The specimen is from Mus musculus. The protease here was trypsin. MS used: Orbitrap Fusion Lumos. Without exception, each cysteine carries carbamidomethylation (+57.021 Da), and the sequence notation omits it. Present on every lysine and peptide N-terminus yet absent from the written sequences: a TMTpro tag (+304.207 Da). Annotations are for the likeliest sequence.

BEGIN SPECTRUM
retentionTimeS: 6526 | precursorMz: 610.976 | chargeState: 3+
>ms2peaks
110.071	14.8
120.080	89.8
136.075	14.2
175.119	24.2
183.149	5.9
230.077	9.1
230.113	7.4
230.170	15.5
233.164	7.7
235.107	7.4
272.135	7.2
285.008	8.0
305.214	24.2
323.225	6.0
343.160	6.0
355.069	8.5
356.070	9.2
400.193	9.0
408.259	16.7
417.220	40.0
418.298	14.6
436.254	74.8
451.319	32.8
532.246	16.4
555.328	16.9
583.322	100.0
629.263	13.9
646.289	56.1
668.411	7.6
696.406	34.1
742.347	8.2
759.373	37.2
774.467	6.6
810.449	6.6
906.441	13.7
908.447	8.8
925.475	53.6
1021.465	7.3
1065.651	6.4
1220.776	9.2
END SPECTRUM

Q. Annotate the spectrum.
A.
m/z 120.08: Imm-F
m/z 175.12: y1
m/z 230.08: ND internal
m/z 272.14: y2-NH3
m/z 305.21: intact tag
m/z 343.16: LND internal
m/z 400.19: y3-NH3
m/z 408.26: a1
m/z 417.22: y3
m/z 436.25: b1
m/z 532.25: y4
m/z 555.33: a2
m/z 583.32: b2
m/z 629.26: y5-NH3
m/z 646.29: y5
m/z 668.41: a3
m/z 696.41: b3
m/z 742.35: y6-NH3
m/z 759.37: y6
m/z 810.45: b4
m/z 906.44: y7
m/z 908.45: b5-NH3
m/z 925.48: b5
m/z 1021.47: y8

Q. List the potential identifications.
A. MFLNDFLNDQNR (confident)